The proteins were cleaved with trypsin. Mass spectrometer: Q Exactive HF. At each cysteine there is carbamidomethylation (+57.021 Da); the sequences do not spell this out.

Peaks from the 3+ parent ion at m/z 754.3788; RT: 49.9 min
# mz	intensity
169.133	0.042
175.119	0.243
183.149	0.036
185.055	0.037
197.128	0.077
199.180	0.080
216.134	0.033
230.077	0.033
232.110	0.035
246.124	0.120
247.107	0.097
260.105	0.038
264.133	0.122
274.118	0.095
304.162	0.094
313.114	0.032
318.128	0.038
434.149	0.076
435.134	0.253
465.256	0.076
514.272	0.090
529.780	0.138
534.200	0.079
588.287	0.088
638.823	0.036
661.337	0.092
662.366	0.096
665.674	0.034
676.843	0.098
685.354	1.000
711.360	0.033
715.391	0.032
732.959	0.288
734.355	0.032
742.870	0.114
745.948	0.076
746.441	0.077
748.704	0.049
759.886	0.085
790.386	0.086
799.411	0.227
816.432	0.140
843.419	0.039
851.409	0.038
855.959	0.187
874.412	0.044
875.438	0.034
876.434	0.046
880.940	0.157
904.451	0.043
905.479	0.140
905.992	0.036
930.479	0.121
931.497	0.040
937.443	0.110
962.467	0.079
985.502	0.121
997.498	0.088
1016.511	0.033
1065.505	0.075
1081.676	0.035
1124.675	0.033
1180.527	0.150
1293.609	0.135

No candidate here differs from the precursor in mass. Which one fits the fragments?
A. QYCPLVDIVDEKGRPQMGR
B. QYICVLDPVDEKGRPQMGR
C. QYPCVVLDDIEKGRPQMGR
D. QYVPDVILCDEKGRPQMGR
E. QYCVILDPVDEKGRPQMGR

E, that is, QYCVILDPVDEKGRPQMGR. Matched b and y ions stand at 7 for A, 9 for B, 6 for C, 6 for D and 11 for E.

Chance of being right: 99%
Assigned peaks:
m/z 175.119: y1
m/z 246.124: y4^2
m/z 588.287: y5
m/z 465.256: y8^2
m/z 529.780: y9^2
m/z 685.354: y12^2
m/z 742.870: y13^2
m/z 799.411: y14^2
m/z 855.959: y15^2
m/z 905.479: y16^2
m/z 985.502: y17^2
m/z 676.843: y12-17^2
m/z 734.355: y13-17^2
m/z 274.118: b2-18
m/z 434.149: b3-18
m/z 435.134: b3-17
m/z 534.200: b4-17
m/z 874.412: b7-18
m/z 264.133: a2
m/z 748.704: prec-17^3
m/z 169.133: int PV-28
m/z 197.128: int PV
m/z 232.110: int CV-28
m/z 260.105: int CV